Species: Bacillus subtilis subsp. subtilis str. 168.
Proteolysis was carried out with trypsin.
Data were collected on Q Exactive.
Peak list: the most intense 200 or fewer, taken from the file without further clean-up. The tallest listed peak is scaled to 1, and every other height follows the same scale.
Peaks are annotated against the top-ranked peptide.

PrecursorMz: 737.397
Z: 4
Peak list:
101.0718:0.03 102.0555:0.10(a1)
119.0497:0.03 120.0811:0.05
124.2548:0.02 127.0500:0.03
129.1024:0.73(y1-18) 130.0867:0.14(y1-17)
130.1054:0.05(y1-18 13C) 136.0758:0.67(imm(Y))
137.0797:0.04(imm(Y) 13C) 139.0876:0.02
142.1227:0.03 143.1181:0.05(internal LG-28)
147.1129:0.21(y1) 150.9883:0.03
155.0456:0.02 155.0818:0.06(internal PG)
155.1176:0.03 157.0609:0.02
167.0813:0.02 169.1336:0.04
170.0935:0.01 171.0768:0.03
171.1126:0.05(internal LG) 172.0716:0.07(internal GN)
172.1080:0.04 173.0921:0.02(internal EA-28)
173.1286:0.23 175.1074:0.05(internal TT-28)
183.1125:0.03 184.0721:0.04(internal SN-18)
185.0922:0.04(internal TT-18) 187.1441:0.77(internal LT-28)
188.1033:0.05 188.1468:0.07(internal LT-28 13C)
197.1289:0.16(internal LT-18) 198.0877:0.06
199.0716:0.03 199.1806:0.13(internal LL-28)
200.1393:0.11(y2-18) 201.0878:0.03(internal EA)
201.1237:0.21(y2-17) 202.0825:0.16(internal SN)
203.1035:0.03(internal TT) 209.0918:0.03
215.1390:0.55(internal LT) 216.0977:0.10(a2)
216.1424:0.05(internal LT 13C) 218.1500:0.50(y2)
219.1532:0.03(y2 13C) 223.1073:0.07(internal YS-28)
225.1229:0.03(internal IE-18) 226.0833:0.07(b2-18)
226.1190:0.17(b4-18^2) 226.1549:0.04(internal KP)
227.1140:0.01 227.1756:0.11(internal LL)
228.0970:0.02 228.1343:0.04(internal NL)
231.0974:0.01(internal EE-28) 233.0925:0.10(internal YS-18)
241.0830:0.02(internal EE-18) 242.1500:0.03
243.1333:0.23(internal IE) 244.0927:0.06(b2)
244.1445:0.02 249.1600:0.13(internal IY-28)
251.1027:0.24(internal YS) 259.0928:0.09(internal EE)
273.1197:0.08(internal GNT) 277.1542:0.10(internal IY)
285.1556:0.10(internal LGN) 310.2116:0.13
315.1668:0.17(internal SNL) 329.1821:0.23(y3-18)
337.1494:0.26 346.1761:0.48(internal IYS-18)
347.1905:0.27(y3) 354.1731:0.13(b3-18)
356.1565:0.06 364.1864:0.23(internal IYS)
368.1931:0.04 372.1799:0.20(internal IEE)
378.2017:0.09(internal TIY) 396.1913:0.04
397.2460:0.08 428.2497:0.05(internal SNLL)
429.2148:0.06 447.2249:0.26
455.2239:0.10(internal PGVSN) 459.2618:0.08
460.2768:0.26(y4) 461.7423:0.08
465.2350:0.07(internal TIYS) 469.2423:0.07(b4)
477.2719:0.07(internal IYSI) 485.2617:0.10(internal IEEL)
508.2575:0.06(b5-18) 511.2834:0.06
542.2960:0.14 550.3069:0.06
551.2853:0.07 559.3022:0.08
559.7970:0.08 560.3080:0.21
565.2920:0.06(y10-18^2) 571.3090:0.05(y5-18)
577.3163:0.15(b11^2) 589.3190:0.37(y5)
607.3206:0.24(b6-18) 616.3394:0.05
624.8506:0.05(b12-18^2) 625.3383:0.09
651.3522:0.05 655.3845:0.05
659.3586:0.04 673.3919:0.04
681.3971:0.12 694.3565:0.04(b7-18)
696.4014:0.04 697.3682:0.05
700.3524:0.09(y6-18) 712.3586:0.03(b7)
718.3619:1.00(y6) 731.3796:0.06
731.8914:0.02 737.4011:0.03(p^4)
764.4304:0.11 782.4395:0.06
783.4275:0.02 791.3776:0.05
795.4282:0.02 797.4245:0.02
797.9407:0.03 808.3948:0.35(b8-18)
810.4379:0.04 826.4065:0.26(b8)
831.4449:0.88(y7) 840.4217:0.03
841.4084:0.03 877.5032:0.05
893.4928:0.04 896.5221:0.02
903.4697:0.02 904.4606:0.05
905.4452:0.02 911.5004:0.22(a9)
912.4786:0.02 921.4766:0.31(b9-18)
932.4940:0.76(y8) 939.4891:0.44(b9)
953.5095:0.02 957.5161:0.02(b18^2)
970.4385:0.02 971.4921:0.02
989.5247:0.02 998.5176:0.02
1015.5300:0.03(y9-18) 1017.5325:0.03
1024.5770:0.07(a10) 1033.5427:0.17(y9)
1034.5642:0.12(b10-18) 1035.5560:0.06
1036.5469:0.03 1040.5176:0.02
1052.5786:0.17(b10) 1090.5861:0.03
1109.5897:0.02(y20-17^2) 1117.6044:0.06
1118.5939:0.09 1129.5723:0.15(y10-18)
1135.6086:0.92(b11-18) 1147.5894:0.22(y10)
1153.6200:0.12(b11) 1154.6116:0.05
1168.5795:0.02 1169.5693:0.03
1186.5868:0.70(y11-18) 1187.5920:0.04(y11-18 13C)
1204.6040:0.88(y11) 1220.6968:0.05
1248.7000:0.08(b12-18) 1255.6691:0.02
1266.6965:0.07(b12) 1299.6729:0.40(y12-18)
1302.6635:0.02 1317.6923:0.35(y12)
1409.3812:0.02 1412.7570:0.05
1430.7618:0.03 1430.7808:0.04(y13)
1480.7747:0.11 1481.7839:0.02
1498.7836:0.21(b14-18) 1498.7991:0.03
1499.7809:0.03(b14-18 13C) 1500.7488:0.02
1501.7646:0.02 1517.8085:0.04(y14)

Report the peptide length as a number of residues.
Length: 27 residues.

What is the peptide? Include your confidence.
ENKPGVSNLLTIYSILGNTTIEELEAK
Probability correct: 99%

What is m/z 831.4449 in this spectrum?
That's y7 at m/z 831.4449, in other words the last 7 residues (IEELEAK), charge 1+.

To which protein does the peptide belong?
Tryptophan--tRNA ligase (trpS, P21656), residues 234 to 260.

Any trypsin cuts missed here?
There are none.